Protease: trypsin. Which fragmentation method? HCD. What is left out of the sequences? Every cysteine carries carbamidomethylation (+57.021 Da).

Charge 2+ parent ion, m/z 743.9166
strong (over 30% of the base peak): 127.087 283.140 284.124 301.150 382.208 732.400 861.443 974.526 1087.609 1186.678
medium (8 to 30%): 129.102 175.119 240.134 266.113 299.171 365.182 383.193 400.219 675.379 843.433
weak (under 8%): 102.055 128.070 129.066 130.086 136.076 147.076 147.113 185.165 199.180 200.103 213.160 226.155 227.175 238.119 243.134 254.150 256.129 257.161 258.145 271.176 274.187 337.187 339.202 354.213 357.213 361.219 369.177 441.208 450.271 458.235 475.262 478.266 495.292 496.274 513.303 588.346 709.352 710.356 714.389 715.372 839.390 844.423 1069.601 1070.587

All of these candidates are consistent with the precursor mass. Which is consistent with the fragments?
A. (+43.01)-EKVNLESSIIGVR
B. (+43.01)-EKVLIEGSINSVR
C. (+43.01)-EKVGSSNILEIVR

Result: B, (+43.01)-EKVLIEGSINSVR. The number of matched b and y ions is 7 for A, 14 for B and 6 for C.

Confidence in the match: 0.99
Matched peaks:
175.119	y1
274.187	y2
361.219	y3
475.262	y4
588.346	y5
675.379	y6
732.400	y7
861.443	y8
974.526	y9
1087.609	y10
1186.678	y11
301.150	b2
400.219	b3
513.303	b4
257.161	y2-NH3
458.235	y4-NH3
714.389	y7-H2O
715.372	y7-NH3
843.433	y8-H2O
844.423	y8-NH3
1069.601	y10-H2O
1070.587	y10-NH3
283.140	b2-H2O
284.124	b2-NH3
382.208	b3-H2O
383.193	b3-NH3
495.292	b4-H2O
496.274	b4-NH3
185.165	int VL-CO
199.180	int LI-CO
213.160	int VL
227.175	int LI
240.134	int GSI-H2O
243.134	int IE
258.145	int GSI
102.055	imm(E)